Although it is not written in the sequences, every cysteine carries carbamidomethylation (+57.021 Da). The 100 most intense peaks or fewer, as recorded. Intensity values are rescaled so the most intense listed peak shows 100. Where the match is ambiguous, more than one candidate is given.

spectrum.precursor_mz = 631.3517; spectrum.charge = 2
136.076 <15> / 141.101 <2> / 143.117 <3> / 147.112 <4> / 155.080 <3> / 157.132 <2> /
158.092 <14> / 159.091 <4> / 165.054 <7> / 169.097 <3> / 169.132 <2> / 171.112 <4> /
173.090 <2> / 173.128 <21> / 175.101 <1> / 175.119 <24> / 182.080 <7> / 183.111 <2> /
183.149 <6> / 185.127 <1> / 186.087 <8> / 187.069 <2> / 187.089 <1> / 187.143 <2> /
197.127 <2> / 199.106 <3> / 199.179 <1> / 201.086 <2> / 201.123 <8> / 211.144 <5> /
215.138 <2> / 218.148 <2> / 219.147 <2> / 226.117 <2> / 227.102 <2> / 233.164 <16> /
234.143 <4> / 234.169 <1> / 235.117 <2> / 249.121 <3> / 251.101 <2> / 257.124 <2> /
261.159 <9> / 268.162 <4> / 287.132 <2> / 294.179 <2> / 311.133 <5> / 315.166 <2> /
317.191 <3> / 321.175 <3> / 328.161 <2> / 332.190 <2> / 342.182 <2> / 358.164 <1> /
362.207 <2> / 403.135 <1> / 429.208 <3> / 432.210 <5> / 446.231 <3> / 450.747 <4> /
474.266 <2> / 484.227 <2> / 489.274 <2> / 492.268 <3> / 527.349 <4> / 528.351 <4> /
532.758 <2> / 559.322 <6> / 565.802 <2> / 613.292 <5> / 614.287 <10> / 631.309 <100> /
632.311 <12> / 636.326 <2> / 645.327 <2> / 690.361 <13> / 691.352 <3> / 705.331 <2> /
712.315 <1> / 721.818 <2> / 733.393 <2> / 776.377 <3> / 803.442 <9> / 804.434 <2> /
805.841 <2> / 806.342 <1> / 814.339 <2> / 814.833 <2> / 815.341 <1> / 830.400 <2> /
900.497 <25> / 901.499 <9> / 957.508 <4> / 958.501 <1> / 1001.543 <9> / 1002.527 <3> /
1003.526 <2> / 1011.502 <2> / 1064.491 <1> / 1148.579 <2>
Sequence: IFTPLMLEAAR, 99%
Modified residues: none; Formula: C58H96N14O15S; Calculated monoisotopic mass: 1260.6900 Da; Precursor mass error: -0.9 ppm; Bonds covered: 8 of 10; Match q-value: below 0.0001; Organism: Cupriavidus metallidurans; Neutral mass: 1260.689 Da
Assignments:
mz,ion
158.09,y1-NH3
175.12,y1
233.16,a2
234.17,a2 13C
261.16,b2
317.19,y3
342.18,internal PLM
362.21,b3
429.21,y4-NH3
446.23,y4
450.75,y8++
492.27,y9-H2O++
559.32,y5
565.80,y10-H2O++
690.36,y6
803.44,y7
900.50,y8
901.50,y8 13C
1001.54,y9

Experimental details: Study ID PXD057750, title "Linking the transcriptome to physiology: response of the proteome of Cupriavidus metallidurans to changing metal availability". The sample analysed here came from Cupriavidus metallidurans CH34. Recorded for this sample: medium: Tris-buffered mineral salt medium with sodium gluconate. Protease: trypsin. Which instrument and fragmentation? Orbitrap Exploris 480 and HCD.